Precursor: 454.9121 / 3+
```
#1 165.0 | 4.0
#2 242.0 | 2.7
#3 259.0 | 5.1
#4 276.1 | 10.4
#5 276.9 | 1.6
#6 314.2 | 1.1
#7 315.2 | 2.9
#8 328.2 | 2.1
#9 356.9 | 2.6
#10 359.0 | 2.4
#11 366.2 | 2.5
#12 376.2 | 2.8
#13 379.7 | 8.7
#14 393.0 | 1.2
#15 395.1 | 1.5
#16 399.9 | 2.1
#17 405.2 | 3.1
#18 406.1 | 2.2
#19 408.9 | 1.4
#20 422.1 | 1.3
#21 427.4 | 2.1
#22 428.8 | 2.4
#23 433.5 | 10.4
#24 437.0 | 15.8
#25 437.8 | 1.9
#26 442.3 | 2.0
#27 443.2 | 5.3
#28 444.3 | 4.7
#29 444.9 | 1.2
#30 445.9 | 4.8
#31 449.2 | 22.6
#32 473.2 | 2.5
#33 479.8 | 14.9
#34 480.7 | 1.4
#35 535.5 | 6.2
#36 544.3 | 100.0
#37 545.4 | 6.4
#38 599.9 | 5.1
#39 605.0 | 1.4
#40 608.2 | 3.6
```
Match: FQEAEERPK[+229.1629] [99%]
Modifications: a TMT 6/10/11-plex tag on K9 | Calculated monoisotopic mass: 1361.7142 Da | Precursor error: +0.2 ppm | Matched intensity: 65% | Bonds covered: 5 of 8 | Order not fixed by the main ion series: F1-Q2, A4-E5, E6-R7
Peak annotations:
mz,ion
376.2,y1
473.2,y2
379.7,y4^2+
479.8,y6^2+
544.3,y7^2+
276.1,b2
405.2,b3
437.0,b7-H2O^2+
449.2,parent-H2O^3+

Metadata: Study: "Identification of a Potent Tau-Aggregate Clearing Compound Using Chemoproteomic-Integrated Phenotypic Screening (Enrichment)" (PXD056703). The biological material was derived from Homo sapiens. Sample details: strain: SH-SY5Y; material: cell lysate; extract: streptavidin enrichment of probe-labelled proteins. The digestion used trypsin. The mass spectrometer used was Orbitrap Fusion Lumos, with CID as the fragmentation method. MS2 resolution: low (0.5 m/z tolerance).